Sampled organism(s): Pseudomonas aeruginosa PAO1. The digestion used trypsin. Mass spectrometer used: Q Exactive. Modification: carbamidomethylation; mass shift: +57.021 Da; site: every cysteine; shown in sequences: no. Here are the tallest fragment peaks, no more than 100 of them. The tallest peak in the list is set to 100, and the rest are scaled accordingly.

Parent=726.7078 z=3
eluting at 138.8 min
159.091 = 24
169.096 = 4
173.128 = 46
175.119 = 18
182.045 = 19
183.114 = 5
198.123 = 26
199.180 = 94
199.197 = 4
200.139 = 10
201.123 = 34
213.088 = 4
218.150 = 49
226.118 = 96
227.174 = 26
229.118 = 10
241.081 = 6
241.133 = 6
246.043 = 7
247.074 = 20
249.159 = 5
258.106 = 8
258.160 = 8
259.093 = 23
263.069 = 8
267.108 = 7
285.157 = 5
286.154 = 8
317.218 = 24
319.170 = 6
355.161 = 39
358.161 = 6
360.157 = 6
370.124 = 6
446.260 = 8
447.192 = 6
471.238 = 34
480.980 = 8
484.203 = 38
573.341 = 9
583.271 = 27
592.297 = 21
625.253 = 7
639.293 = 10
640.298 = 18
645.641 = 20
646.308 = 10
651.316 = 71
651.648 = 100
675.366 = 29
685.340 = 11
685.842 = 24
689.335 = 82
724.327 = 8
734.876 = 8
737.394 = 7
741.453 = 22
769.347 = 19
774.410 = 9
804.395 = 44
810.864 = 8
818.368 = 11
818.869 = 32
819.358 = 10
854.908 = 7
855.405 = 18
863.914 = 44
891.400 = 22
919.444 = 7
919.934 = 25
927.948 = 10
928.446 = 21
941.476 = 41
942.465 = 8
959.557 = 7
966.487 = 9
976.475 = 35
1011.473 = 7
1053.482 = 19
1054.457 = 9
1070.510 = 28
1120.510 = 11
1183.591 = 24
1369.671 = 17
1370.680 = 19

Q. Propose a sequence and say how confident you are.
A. LLPQEEVWLEHESAAEVAK 0.99

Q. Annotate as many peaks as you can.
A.
159.091: imm(W)
199.180: a2
200.139: y2-H2O
201.123: y2-NH3
218.150: y2
227.174: b2
286.154: y6-NH3++
317.218: y3
355.161: internal PQE
358.161: internal EEV
446.260: y4
471.238: y9++
484.203: internal PQEE
583.271: internal PQEEV
592.297: y11++
651.316: y17+++
651.648: y17+++ 13C
675.366: y7
685.340: y12++
734.876: y13++
769.347: internal PQEEVW
854.908: y15-H2O++
855.405: y15-NH3++
863.914: y15++
919.444: y16-NH3++
927.948: y16++
928.446: y16++ 13C
941.476: y9
976.475: y17++
1053.482: y10-NH3
1070.510: y10
1183.591: y11
1369.671: y12
1370.680: y12 13C